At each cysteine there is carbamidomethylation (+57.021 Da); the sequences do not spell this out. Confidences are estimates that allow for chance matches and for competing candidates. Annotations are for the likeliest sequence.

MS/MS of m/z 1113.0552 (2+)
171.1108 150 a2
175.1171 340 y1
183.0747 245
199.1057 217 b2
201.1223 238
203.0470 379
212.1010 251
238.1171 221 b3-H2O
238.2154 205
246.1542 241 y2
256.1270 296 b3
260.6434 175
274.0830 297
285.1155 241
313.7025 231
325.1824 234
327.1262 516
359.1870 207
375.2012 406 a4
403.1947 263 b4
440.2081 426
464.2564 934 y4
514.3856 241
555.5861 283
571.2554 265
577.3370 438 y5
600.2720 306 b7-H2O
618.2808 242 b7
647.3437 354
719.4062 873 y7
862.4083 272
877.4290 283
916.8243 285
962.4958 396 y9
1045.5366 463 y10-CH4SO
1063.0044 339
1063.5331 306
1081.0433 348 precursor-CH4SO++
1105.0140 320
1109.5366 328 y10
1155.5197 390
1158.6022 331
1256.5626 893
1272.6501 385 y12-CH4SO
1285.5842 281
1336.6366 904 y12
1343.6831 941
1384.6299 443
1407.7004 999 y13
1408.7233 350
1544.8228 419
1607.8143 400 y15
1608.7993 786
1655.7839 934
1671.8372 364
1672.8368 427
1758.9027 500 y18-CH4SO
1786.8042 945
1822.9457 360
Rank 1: TPGFSGASLANLM[Oxidation]NEAAIFAAR
Estimated confidence: very high, 99%
Mods: oxidation on M13 | Chemical formula: C97H153N27O31S | Theoretical neutral mass: 2224.0947 Da | Intensity explained: 40% | Bond coverage: 13 of 21 | Observed mass: 2224.096 Da | Residues the ladder does not order: T1-P2, S5-A7, S8-L9, N11-L12, N14-E15, F19-A20

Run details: Proteins were cut into peptides with trypsin. Setup: Q Exactive, HCD.